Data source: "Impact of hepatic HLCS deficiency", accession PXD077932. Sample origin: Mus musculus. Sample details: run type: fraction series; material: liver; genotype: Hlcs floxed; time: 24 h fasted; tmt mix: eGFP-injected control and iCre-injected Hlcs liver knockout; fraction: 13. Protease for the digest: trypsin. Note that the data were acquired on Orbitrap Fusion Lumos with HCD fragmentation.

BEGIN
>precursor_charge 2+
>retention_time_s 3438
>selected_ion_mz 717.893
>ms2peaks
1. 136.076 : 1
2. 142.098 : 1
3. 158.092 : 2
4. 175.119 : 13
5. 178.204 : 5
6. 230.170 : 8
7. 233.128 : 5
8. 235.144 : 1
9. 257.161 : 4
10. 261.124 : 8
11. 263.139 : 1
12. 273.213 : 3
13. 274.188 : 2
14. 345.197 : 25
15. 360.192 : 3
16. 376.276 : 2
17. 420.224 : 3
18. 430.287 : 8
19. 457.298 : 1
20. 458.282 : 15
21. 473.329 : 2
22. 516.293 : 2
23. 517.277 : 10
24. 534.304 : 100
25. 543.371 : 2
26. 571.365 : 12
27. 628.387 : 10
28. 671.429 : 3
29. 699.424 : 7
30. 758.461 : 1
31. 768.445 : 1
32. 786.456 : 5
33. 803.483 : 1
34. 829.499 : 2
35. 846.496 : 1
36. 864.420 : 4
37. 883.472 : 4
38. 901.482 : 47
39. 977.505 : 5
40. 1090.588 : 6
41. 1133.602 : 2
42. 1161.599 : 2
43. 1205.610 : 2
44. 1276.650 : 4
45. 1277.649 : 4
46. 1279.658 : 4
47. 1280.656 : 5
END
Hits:
#1 (+229.16)-DILGASDPYVR: 99%
Formula: C61[13C]4H104N15[15N]O20
Theoretical neutral mass: 1433.7717 Da
Matched intensity: 90%
Cleavages seen: 9 of 10
Observed mass: 1433.771 Da
Order taken from the database: P8-Y9
Peak identities: Y immonium at 136.076, y1-NH3 at 158.092, y1 at 175.119, whole tag at 230.170, int. PY-CO at 233.128, int. YV-CO at 235.144, y2-NH3 at 257.161, int. PY at 261.124, int. YV at 263.139, y2 at 274.188, b1 at 345.197, int. PYV at 360.192, y3-NH3 at 420.224, a2 at 430.287, b2 at 458.282, y4-H2O at 516.293, y4-NH3 at 517.277, y4 at 534.304, a3 at 543.371, b3 at 571.365, b4 at 628.387, a5 at 671.429, b5 at 699.424, a6 at 758.461, b6-H2O at 768.445, b6 at 786.456, y8 at 864.420, b7-H2O at 883.472, b7 at 901.482, y9 at 977.505, y10 at 1090.588, a9 at 1133.602, b9 at 1161.599